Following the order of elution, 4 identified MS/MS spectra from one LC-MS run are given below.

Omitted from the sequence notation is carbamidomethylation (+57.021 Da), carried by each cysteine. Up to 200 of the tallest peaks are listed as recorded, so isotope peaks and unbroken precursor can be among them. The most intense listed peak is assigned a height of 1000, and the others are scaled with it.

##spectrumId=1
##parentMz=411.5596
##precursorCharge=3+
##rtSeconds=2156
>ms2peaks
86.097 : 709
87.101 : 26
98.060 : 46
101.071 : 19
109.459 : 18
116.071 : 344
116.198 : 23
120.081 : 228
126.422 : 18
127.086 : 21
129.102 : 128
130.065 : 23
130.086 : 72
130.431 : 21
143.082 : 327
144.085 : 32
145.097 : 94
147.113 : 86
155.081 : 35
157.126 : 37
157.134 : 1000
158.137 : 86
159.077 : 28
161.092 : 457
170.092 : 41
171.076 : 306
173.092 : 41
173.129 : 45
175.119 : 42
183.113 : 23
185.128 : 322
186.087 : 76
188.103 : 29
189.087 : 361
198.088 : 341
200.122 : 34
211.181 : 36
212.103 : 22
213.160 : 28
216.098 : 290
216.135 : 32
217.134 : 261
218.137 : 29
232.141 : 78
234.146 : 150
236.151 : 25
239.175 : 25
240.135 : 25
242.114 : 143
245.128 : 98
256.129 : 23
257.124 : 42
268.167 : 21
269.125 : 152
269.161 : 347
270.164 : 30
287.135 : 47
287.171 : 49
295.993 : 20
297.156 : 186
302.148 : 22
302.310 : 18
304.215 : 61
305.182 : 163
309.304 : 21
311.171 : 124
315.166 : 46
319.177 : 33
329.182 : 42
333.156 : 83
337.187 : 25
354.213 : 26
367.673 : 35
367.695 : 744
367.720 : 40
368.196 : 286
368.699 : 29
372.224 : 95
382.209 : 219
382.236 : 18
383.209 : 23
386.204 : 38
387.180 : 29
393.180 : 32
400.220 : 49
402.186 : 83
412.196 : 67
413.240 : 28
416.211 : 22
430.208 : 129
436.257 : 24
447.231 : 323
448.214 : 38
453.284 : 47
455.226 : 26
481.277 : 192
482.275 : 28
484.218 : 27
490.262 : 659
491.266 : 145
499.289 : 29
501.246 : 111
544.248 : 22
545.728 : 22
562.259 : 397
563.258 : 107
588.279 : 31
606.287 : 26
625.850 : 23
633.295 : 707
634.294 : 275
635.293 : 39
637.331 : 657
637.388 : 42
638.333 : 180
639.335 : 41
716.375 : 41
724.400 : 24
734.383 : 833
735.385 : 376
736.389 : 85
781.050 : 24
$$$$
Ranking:
1) ALGGTVPFGQASK (very high)
Explained peaks: 147.113 is y1; 234.146 is y2; 305.182 is y3; 490.262 is y5; 637.331 is y6; 734.383 is y7; 367.695 is y7++; 185.128 is b2; 400.220 is b5; 499.289 is b6; 129.102 is y1-H2O; 130.086 is y1-NH3; 216.135 is y2-H2O; 287.171 is y3-H2O; 416.211 is y4-NH3; 716.375 is y7-H2O; 382.209 is b5-H2O; 481.277 is b6-H2O; 157.134 is a2; 372.224 is a5; 159.077 is int. GT; 186.087 is int. GQ; 198.088 is int. GGT-H2O; 216.098 is int. GGT; 217.134 is int. PF-CO; 245.128 is int. PF; 257.124 is int. GQA; 269.125 is int. QAS-H2O; 287.135 is int. QAS; 302.148 is int. PFG; 315.166 is int. GGTV; 329.182 is int. LGGT; 333.156 is int. FGQ; 430.208 is int. PFGQ; 501.246 is int. PFGQA; 588.279 is int. PFGQAS; 86.097 is immonium L/I; 101.071 is immonium Q; 120.081 is immonium F; 87.101 is immonium L/I 13C; 158.137 is a2 13C; 218.137 is int. PF-CO 13C; 368.196 is y7++ 13C; 368.699 is y7++ 13C2; 383.209 is b5-H2O 13C; 491.266 is y5 13C; 638.333 is y6 13C; 639.335 is y6 13C2; 735.385 is y7 13C; 736.389 is y7 13C2

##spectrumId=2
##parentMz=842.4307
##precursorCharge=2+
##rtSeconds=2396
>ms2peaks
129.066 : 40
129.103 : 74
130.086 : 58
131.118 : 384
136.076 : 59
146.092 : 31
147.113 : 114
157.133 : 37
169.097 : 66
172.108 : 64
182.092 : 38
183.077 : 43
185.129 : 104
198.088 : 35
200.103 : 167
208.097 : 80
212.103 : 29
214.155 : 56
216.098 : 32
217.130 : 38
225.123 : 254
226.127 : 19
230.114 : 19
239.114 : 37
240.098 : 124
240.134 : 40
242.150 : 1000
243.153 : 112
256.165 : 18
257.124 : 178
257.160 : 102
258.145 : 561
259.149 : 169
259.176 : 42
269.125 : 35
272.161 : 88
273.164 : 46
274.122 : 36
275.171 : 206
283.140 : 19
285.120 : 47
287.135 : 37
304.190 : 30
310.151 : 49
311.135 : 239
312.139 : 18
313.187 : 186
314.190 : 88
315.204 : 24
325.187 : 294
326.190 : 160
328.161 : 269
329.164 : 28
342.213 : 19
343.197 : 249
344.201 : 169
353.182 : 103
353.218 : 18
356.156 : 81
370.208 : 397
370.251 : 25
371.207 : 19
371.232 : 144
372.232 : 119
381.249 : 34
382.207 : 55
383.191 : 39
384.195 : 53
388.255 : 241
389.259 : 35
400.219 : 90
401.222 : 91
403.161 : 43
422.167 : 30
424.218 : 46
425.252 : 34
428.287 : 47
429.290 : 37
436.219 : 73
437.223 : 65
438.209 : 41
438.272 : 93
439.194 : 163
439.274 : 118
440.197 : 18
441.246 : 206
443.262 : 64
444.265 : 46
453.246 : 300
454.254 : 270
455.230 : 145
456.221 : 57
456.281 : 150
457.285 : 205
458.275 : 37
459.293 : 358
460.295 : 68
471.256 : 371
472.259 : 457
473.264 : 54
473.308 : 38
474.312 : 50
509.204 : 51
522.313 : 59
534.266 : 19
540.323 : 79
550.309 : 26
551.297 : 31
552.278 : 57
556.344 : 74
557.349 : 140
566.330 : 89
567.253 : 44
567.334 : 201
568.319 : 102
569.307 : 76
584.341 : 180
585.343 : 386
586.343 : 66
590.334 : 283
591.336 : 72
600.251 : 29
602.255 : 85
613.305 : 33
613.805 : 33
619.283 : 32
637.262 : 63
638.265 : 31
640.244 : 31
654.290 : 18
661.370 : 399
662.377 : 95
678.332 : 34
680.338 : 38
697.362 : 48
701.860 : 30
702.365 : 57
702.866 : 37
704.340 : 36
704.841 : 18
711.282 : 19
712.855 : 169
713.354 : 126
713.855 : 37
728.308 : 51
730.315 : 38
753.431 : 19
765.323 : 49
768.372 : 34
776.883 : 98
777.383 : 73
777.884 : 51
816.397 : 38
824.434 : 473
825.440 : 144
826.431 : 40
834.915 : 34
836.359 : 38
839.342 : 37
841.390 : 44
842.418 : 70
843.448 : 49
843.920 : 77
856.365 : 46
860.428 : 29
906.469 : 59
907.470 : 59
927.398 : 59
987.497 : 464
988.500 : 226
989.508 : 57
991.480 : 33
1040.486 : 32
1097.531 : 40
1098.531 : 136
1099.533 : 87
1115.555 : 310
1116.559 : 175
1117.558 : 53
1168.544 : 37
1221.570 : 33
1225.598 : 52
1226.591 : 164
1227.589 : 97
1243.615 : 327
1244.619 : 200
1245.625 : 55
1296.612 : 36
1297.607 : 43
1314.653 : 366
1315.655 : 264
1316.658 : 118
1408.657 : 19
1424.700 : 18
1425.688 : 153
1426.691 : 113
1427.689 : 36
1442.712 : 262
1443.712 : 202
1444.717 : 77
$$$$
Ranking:
1) LQQAQQYYAMALQK (very high)
Explained peaks: 147.113 is y1; 275.171 is y2; 388.255 is y3; 459.293 is y4; 590.334 is y5; 661.370 is y6; 824.434 is y7; 987.497 is y8; 1115.555 is y9; 1243.615 is y10; 1314.653 is y11; 1442.712 is y12; 242.150 is b2; 370.208 is b3; 441.246 is b4; 569.307 is b5; 697.362 is b6; 860.428 is b7; 1296.612 is b11; 129.103 is y1-H2O; 130.086 is y1-NH3; 257.160 is y2-H2O; 258.145 is y2-NH3; 371.232 is y3-NH3; 1098.531 is y9-NH3; 1226.591 is y10-NH3; 1425.688 is y12-NH3; 225.123 is b2-NH3; 353.182 is b3-NH3; 424.218 is b4-NH3; 551.297 is b5-H2O; 552.278 is b5-NH3; 680.338 is b6-NH3; 214.155 is a2; 342.213 is a3; 157.133 is int. AL-CO; 172.108 is int. QA-CO; 185.129 is int. AL; 200.103 is int. QA; 257.124 is int. QQ; 274.122 is int. AMA; 313.187 is int. ALQ; 328.161 is int. QQA; 456.221 is int. QQAQ; 136.076 is immonium Y; 226.127 is b2-NH3 13C; 243.153 is b2 13C; 259.149 is y2-NH3 13C; 314.190 is int. ALQ 13C; 329.164 is int. QQA 13C; 389.259 is y3 13C; 460.295 is y4 13C; 591.336 is y5 13C; 662.377 is y6 13C; 825.440 is y7 13C; 988.500 is y8 13C; 989.508 is y8 13C2; 1099.533 is y9-NH3 13C; 1116.559 is y9 13C; 1117.558 is y9 13C2; 1227.589 is y10-NH3 13C; 1244.619 is y10 13C; 1245.625 is y10 13C2; 1297.607 is b11 13C; 1315.655 is y11 13C; 1316.658 is y11 13C2; 1426.691 is y12-NH3 13C; 1427.689 is y12-NH3 13C2; 1443.712 is y12 13C; 1444.717 is y12 13C2

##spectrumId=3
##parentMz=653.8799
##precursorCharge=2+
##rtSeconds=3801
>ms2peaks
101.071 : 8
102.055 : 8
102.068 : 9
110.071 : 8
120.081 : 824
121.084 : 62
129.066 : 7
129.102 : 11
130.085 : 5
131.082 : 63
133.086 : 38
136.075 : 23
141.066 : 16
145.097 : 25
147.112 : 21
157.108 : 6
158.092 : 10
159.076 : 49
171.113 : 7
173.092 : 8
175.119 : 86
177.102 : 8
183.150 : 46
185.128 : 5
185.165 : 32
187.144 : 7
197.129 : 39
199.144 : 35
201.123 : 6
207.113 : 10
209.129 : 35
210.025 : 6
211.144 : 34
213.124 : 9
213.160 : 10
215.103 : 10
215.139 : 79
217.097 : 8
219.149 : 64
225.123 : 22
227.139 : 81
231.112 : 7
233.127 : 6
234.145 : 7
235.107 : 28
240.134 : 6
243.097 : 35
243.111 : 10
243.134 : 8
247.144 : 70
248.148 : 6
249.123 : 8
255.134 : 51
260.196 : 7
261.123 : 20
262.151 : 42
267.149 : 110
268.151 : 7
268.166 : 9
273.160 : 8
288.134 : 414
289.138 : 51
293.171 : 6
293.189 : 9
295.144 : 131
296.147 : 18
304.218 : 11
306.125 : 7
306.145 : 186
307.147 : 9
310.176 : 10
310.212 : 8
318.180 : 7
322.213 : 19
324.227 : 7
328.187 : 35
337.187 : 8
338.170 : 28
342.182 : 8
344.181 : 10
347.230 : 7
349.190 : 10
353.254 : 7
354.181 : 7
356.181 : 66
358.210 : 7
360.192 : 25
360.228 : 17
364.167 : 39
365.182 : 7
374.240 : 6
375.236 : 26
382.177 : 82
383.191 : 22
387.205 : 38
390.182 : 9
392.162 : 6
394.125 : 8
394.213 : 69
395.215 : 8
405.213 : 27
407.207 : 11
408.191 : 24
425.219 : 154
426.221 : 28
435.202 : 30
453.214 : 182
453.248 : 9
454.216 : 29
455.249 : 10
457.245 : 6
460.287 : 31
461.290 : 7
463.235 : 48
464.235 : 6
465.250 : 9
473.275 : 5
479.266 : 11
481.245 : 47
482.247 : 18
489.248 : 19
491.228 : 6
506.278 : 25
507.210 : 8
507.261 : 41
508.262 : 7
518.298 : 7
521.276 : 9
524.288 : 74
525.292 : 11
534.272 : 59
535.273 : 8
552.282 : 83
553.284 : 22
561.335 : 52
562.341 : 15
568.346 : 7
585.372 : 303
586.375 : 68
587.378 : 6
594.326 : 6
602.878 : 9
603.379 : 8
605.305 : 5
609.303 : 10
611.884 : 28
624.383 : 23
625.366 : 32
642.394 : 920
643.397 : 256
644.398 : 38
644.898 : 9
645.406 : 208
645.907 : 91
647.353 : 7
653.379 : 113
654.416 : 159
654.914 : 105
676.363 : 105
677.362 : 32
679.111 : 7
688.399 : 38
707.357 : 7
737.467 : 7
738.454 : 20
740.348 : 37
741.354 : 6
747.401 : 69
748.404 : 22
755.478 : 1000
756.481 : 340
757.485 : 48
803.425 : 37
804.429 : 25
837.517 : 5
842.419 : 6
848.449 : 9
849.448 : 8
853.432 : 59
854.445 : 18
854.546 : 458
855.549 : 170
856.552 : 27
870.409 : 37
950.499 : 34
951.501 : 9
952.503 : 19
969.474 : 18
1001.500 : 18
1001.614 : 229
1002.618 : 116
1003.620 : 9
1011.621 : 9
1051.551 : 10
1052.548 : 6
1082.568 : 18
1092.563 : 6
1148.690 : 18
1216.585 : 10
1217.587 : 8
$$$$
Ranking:
1) ASFFVIGPLLSR (very high)
Explained peaks: 175.119 is y1; 262.151 is y2; 375.236 is y3; 585.372 is y5; 642.394 is y6; 755.478 is y7; 854.546 is y8; 1001.614 is y9; 1148.690 is y10; 159.076 is b2; 306.145 is b3; 453.214 is b4; 552.282 is b5; 157.108 is y1-H2O; 158.092 is y1-NH3; 358.210 is y3-NH3; 568.346 is y5-NH3; 624.383 is y6-H2O; 625.366 is y6-NH3; 737.467 is y7-H2O; 738.454 is y7-NH3; 837.517 is y8-NH3; 141.066 is b2-H2O; 288.134 is b3-H2O; 435.202 is b4-H2O; 534.272 is b5-H2O; 647.353 is b6-H2O; 131.082 is a2; 425.219 is a4; 524.288 is a5; 171.113 is int. IG; 183.150 is int. PL-CO; 185.165 is int. VI-CO; 201.123 is int. LS; 207.113 is int. SF-CO; 211.144 is int. PL; 213.160 is int. VI; 217.097 is int. SF-H2O; 219.149 is int. FV-CO; 235.107 is int. SF; 247.144 is int. FV; 267.149 is int. FF-CO; 268.166 is int. IGP; 295.144 is int. FF; 324.227 is int. PLL; 360.228 is int. FVI; 364.167 is int. SFF-H2O; 382.177 is int. SFF; 394.213 is int. FFV; 481.245 is int. SFFV; 120.081 is immonium F; 121.084 is immonium F 13C; 248.148 is int. FV 13C; 268.151 is int. FF-CO 13C; 289.138 is b3-H2O 13C; 296.147 is int. FF 13C; 307.147 is b3 13C; 395.215 is int. FFV 13C; 426.221 is a4 13C; 454.216 is b4 13C; 482.247 is int. SFFV 13C; 525.292 is a5 13C; 535.273 is b5-H2O 13C; 553.284 is b5 13C; 586.375 is y5 13C; 587.378 is y5 13C2; 643.397 is y6 13C; 644.398 is y6 13C2; 756.481 is y7 13C; 757.485 is y7 13C2; 855.549 is y8 13C; 856.552 is y8 13C2; 1002.618 is y9 13C; 1003.620 is y9 13C2

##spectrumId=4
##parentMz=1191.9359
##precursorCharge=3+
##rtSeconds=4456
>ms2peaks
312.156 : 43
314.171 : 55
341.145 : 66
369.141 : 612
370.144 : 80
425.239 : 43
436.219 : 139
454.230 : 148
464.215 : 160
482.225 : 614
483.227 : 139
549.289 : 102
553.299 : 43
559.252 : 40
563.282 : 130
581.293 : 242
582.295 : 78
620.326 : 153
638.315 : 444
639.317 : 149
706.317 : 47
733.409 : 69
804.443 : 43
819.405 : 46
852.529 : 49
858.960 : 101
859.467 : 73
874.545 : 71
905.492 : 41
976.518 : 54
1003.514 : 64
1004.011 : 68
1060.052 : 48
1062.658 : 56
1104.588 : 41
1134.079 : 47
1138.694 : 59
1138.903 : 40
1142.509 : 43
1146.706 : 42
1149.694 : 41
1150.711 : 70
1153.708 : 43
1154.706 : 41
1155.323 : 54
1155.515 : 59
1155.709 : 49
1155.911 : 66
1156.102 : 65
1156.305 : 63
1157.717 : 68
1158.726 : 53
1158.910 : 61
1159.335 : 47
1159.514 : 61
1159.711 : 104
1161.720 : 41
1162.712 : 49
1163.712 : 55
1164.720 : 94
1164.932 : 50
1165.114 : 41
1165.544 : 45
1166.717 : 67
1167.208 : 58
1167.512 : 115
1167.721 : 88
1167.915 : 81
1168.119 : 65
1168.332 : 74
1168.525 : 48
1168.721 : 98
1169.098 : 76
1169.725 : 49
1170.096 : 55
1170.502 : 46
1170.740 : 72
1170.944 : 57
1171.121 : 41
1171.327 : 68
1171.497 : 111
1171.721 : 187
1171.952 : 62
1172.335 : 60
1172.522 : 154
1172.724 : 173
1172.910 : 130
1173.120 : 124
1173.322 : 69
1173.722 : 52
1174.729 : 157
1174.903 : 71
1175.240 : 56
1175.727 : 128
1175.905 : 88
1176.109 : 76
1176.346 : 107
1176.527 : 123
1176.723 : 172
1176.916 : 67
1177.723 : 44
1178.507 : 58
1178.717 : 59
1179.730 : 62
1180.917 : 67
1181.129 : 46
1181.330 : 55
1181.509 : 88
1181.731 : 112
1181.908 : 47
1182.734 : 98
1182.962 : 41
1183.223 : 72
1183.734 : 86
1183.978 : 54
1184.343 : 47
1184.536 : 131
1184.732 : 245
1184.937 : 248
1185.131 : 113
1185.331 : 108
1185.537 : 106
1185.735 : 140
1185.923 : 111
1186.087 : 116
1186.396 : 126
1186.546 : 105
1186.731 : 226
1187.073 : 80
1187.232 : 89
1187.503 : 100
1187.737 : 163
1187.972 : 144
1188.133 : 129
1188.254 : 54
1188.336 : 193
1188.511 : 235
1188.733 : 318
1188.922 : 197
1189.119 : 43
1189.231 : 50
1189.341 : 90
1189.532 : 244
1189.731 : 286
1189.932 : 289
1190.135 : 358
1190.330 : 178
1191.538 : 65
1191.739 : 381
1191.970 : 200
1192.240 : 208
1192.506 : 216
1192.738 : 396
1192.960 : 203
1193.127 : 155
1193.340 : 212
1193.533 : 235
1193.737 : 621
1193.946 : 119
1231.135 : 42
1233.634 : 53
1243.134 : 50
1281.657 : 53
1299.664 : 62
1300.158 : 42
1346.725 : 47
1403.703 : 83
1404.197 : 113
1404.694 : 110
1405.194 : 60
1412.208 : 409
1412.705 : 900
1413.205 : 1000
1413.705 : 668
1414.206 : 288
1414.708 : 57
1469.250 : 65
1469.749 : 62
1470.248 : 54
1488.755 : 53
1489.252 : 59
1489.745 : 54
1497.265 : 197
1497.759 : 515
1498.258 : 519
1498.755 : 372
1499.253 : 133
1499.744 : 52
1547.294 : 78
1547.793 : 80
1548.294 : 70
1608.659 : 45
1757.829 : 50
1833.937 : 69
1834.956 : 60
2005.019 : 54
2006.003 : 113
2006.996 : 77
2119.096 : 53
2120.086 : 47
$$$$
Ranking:
1) (pyro)-QGAELVGLPENFAFLGNETEKLEQATAIATATEK (high)
Explained peaks: 549.289 is y5; 620.326 is y6; 733.409 is y7; 804.443 is y8; 905.492 is y9; 1104.588 is y11; 1233.634 is y12; 1346.725 is y13; 1833.937 is y17; 2005.019 is y19; 1412.208 is y26++; 1497.265 is y28++; 369.141 is b4; 482.225 is b5; 581.293 is b6; 638.315 is b7; 1403.703 is y26-NH3++; 1488.755 is y28-NH3++; 464.215 is b5-H2O; 563.282 is b6-H2O; 341.145 is a4; 454.230 is a5; 553.299 is a6; 314.171 is int. AEL; 559.252 is int. PENFA; 706.317 is int. PENFAF; 370.144 is b4 13C; 483.227 is b5 13C; 582.295 is b6 13C; 639.317 is b7 13C; 1404.197 is y26-NH3++ 13C; 1404.694 is y26-NH3++ 13C2; 1405.194 is y26-NH3++ 13C3; 1412.705 is y26++ 13C; 1413.205 is y26++ 13C2; 1413.705 is y26++ 13C3; 1489.252 is y28-NH3++ 13C; 1489.745 is y28-NH3++ 13C2; 1497.759 is y28++ 13C; 1498.258 is y28++ 13C2; 1498.755 is y28++ 13C3; 1834.956 is y17 13C

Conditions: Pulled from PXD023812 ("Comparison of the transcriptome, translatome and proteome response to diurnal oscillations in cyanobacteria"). Biological source: Synechocystis sp. PCC 6803 substr. GT-I. Experimental condition: strain: PCC 6803 substrain GT-I; material: cells; medium: BG-11; setting: turbidostat photobioreactor, artificial day-night light regime, 7% CO2. The peptides come from proteins digested with trypsin. Data were collected with HCD fragmentation on Q Exactive HF.